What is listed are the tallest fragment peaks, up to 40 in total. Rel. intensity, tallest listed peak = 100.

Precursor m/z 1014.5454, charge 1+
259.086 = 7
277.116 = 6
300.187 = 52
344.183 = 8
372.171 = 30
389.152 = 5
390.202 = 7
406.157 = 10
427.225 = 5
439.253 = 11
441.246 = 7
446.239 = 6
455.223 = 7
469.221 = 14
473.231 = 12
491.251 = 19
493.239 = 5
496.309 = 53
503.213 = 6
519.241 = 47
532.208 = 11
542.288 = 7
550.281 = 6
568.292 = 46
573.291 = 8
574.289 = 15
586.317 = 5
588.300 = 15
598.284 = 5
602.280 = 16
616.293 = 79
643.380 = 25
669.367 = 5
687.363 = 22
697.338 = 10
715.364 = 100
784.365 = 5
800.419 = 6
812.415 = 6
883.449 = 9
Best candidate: IEEFPVPAL [99%]
Modified residues: none
Elemental formula: C49H75N9O14
Mass error: -5.1 ppm
Explained intensity: 74%
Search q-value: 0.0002
Protein: Methylated-DNA--protein-cysteine methyltransferase (MGMT, P16455)
Species: Homo sapiens
Precursor neutral mass: 1013.538 Da
Order taken from the database: I1-E3
Annotation:
y3 300.187
y5 496.309
y6 643.380
b3 372.171
b4 519.241
b5 616.293
b6 715.364
b7 812.415
b8 883.449
b5-H2O 598.284
b6-H2O 697.338
a3 344.183
a4 491.251
a5 588.300
a6 687.363
int. EE 259.086
int. EF 277.116
int. EEF 406.157
int. FPVP 441.246
int. EFPV 473.231
int. EEFP 503.213

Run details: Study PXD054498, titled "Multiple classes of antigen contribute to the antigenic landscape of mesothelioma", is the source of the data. Taxonomy: Homo sapiens. Sample conditions: material: pleural effusion cells; clinical group: epithelioid malignant pleural mesothelioma; extract: HLA class I peptides (W6/32 immunoprecipitation). The spectra come from peptides that were not subjected to protease digestion. Mass spectrometer: Bruker Daltonics timsTOF series.